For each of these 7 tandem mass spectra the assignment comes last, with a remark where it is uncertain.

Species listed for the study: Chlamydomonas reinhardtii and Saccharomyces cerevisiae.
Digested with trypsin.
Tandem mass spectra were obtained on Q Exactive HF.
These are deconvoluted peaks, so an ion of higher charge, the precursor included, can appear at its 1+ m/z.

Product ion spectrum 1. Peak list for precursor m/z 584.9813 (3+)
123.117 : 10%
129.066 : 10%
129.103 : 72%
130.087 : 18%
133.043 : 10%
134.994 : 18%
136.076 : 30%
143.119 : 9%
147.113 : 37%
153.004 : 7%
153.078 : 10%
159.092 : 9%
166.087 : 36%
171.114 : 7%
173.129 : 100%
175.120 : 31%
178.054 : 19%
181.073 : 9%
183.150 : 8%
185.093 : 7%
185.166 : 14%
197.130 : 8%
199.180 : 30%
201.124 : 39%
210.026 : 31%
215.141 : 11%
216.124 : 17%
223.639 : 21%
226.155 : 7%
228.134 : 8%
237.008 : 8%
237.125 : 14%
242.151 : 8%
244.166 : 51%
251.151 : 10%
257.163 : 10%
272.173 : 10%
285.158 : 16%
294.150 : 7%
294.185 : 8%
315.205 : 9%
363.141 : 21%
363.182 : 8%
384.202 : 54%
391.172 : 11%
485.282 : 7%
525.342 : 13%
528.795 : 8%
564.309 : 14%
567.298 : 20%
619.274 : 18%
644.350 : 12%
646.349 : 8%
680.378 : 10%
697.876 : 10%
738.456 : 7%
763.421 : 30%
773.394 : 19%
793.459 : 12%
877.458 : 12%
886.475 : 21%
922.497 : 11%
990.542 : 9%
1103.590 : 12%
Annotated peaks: a2 173.129, y1-H2O 129.103, y2 244.166, b2 201.124, y1 147.113, y1-NH3 130.087, y5 525.342, y3 315.205, y2-H2O 226.155
Top hit: TVLFDTHQHFPLAPK as its M+2 isotope (confidence 0.80)

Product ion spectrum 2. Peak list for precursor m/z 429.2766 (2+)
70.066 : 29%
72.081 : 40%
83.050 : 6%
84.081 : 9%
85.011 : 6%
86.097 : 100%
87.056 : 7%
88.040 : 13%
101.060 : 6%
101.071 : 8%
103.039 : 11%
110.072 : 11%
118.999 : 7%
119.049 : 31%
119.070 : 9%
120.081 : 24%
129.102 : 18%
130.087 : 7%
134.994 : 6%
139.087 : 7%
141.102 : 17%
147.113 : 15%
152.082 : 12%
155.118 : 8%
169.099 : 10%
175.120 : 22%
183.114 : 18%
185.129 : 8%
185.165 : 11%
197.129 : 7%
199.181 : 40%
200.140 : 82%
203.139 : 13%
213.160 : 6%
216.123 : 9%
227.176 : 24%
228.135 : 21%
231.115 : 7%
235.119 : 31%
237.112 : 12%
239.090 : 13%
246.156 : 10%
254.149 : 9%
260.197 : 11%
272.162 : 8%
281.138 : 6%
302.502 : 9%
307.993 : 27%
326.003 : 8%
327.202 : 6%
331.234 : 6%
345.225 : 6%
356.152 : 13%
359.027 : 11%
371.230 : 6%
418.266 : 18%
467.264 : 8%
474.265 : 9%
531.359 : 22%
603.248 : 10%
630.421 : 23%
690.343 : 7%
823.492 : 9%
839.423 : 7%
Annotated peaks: imm L/I 86.097, a2 200.140, imm V 72.081, y6 630.421, b2 228.135, y4 418.266, y1-H2O 129.102, y1 147.113, y2 260.197, imm K-NH3 84.081, internal LSA-H2O 254.149, internal LSA 272.162, y1-NH3 130.087, a1 87.056, b3 327.202, internal VLSA 371.230, y3 331.234
Top hit: NLVLSALK (confidence 0.90)

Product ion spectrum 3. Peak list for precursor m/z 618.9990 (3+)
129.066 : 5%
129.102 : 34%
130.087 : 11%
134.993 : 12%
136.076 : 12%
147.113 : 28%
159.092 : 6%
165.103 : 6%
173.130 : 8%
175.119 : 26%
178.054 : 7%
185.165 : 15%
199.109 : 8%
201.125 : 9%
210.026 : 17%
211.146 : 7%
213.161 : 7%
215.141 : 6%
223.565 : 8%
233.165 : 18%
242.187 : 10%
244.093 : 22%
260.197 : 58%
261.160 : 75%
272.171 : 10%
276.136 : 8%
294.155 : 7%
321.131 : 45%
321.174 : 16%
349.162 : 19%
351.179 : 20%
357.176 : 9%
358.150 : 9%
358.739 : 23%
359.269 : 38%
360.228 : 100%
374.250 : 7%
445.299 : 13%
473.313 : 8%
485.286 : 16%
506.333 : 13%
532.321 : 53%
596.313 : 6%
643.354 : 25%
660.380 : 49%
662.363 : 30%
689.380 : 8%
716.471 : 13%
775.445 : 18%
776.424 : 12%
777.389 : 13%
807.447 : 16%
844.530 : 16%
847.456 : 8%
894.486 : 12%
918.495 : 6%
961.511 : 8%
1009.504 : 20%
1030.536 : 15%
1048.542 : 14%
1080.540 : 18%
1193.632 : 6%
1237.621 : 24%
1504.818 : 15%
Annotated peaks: y5 532.321, y6 660.380, b6 662.363, y1 175.119, y6-NH3 643.354, b3 351.179, y9 1009.504, y10 1080.540, b7 775.445, y7 807.447, y14 1504.818, b10-H2O 1030.536, b10 1048.542, y8 894.486, b9 961.511, y3 374.250, y11 1193.632
Top hit: (+43.01)-GIHPTIIADSFQSAAKR (confidence 0.80)

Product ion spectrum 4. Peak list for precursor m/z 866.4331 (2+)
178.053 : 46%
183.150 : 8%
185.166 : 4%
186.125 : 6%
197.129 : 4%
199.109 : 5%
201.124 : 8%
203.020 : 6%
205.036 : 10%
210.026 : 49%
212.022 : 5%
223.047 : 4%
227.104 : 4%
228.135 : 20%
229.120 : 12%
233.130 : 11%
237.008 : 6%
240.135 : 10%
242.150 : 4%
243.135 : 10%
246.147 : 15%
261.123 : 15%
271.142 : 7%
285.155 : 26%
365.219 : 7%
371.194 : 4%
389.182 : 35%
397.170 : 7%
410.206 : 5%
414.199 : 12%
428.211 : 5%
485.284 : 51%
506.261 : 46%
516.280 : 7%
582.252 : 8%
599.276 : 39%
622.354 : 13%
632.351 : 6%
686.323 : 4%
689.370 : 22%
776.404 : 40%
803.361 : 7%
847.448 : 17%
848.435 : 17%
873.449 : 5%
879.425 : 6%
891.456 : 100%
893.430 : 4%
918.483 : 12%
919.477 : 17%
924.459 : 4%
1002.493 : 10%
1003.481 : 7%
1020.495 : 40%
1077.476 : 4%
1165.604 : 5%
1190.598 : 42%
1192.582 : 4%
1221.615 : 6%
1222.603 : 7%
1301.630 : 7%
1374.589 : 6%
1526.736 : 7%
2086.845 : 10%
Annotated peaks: y9 891.456, y12 1190.598, y10 1020.495, b5 599.276, b2 285.155, y6 622.354, b3 414.199, y10-H2O 1002.493, b5-NH3 582.252, y3 365.219, b3-NH3 397.170, y13-NH3 1301.630, internal LEQG 428.211, y9-H2O 873.449, internal LEQ 371.194, internal GIA 242.150
Top hit: (+43.01)-QLEQGIEPGDSGIAFK (confidence 0.90)

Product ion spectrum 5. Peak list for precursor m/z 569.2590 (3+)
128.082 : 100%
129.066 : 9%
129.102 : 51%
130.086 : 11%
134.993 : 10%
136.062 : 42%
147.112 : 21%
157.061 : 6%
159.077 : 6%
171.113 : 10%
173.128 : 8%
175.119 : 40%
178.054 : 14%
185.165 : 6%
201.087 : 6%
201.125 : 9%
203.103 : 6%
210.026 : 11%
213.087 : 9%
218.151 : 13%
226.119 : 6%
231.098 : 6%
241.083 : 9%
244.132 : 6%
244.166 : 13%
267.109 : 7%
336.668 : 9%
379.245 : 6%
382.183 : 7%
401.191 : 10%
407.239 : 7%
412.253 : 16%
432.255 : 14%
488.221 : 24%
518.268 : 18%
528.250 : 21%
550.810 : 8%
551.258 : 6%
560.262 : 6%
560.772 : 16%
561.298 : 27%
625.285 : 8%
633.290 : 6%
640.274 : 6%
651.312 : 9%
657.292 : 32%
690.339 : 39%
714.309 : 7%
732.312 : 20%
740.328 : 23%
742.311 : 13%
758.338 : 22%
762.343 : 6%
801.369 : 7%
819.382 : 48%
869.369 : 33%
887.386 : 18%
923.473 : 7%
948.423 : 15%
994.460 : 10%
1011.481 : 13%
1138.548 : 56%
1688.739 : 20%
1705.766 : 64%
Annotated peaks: precursor 1705.766, y6 819.382, y1 175.119, y5 690.339, b7-H2O 869.369, b5 657.292, y4 561.298, b6-H2O 740.328, b6 758.338, b4 528.250, b7 887.386, y7 948.423, y3 432.255, y6-H2O^2+ 401.191, y5-H2O^2+ 336.668, y6-H2O 801.369, b3-NH3 382.183
Top hit: (+43.01)-QRAEETEEEEKER (confidence 0.85)

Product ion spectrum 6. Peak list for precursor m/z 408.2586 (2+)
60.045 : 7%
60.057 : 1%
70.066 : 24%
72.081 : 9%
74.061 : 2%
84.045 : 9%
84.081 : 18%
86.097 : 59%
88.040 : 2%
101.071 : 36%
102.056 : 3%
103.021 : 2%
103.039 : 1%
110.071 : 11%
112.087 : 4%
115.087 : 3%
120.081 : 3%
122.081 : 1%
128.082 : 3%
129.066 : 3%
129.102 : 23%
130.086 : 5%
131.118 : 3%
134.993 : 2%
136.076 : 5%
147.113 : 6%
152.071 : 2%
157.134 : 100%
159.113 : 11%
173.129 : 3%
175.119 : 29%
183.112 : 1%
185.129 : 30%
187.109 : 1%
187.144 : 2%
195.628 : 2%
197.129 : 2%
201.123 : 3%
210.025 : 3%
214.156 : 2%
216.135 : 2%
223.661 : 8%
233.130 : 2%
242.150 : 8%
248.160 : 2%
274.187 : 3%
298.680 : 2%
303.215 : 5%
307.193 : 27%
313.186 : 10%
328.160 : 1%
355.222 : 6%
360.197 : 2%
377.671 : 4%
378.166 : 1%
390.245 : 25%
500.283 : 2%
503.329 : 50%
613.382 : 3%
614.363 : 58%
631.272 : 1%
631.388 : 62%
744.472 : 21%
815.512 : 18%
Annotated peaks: a2 157.134, y5 631.388, imm L/I 86.097, y5-NH3 614.363, y4 503.329, imm Q 101.071, b2 185.129, y1 175.119, y5-H2O^2+ 307.193, y3 390.245, y6 744.472, precursor 815.512, imm K-NH3 84.081, b3 313.186, imm Q-NH3 84.045, internal LQ 242.150, imm S 60.045, y2 303.215, imm R-NH3 112.087, internal LS-CO 173.129, y5-H2O 613.382, internal LS 201.123, internal SK 216.135, internal LQ-CO 214.156, internal LS-H2O 183.112
Top hit: ALQLSKR (confidence 0.70) or AIQLSKR (confidence 0.25)
The I/L forms fit the peaks equally well.

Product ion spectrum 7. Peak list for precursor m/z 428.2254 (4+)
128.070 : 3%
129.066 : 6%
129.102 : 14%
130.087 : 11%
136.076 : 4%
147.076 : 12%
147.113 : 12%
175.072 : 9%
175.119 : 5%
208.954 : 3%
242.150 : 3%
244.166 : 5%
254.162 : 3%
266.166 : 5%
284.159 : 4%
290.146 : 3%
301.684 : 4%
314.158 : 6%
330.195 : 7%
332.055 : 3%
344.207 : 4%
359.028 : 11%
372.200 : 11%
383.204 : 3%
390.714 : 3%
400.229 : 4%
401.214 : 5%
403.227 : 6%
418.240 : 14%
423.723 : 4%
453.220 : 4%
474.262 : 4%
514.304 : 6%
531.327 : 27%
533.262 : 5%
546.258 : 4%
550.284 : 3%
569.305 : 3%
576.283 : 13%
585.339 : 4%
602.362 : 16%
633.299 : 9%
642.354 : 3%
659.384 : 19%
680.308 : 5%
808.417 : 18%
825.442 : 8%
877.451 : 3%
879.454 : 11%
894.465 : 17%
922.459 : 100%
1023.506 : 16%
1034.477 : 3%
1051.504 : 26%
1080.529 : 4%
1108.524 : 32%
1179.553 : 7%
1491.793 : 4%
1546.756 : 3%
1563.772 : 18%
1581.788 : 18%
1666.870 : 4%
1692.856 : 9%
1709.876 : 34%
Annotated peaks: b8 922.459, precursor 1709.876, b10 1108.524, y4 531.327, b9 1051.504, y6 659.384, b7 808.417, b14 1563.772, a8 894.465, y5 602.362, a9 1023.506, y1-H2O 129.102, y3 418.240, y1 147.113, y1-NH3 130.087, y6^2+ 330.195, b11 1179.553, y4-NH3 514.304, internal GA 129.066, b2 314.158, y3-NH3 401.214, y4^2+ 266.166, a10 1080.529, y3-H2O 400.229, y5^2+ 301.684, y5-NH3 585.339, b10-NH3^2+ 546.258, b8-NH3^2+ 453.220, b4^2+ 284.159, precursor-H2O^4+ 423.723, internal GAI 242.150, b9-NH3 1034.477, internal RP 254.162, b14-NH3 1546.756, b4-NH3 550.284, y6-NH3 642.354
Top hit: (+43.01)-NRPRPSGNEGAIRDK (confidence 0.90)